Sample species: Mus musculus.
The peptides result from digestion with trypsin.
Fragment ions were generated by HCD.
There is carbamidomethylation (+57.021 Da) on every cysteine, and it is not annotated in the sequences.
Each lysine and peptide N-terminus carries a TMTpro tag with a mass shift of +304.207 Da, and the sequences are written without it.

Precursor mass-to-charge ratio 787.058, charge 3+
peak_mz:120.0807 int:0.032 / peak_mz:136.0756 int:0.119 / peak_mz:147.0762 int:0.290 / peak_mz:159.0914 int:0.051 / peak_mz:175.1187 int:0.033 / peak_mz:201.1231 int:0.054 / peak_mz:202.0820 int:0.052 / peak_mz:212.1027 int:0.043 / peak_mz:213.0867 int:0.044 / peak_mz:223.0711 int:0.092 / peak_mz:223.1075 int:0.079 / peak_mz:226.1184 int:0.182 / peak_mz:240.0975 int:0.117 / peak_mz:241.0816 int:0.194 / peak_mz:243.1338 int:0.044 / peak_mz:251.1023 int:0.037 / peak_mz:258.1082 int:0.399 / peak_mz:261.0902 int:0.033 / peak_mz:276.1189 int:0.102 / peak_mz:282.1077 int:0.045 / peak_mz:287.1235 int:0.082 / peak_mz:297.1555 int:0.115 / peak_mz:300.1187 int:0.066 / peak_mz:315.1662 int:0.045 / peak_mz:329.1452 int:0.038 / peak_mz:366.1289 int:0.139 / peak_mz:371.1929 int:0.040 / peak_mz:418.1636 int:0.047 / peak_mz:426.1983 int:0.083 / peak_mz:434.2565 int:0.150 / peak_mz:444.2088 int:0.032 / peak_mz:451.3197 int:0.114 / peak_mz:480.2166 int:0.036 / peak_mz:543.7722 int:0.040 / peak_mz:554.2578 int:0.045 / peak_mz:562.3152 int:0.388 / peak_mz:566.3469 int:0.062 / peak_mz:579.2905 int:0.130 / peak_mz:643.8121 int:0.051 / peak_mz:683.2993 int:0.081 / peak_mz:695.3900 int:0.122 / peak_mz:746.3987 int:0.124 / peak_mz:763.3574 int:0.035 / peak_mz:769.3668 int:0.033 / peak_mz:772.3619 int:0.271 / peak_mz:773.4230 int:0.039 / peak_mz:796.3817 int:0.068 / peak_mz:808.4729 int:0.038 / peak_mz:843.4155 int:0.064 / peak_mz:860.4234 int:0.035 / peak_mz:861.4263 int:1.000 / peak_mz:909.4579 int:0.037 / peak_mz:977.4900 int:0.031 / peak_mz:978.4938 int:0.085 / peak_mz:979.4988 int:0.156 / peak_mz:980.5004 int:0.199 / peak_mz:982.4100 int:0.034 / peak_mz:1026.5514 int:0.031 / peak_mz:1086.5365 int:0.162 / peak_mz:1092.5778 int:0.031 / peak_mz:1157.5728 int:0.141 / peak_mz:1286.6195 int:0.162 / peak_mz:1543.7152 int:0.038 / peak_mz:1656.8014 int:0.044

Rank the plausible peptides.
EQPSDPQAEQELINSIEQ
Match probability: 99%

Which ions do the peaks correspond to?
* 147.0762 = y1
* 276.1189 = y2
* 434.2565 = b1
* 562.3152 = b2
* 746.3987 = b4
* 861.4263 = b5
* 1086.5365 = b7
* 1157.5728 = b8
* 1286.6195 = b9
* 1543.7152 = b11
* 1656.8014 = b12
* 258.1082 = y2-H2O
* 371.1929 = y3-H2O
* 843.4155 = b5-H2O
* 201.1231 = internal SI
* 202.0820 = internal NS
* 213.0867 = internal DP
* 226.1184 = internal QP
* 243.1338 = internal EL
* 282.1077 = internal PSD-H2O
* 297.1555 = internal PQA
* 300.1187 = internal PSD
* 315.1662 = internal INS
* 329.1452 = internal QAE
* 426.1983 = internal PQAE
* 444.2088 = internal NSIE
* 554.2578 = internal PQAEQ
* 683.2993 = internal PQAEQE

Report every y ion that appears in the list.
y1 and y2.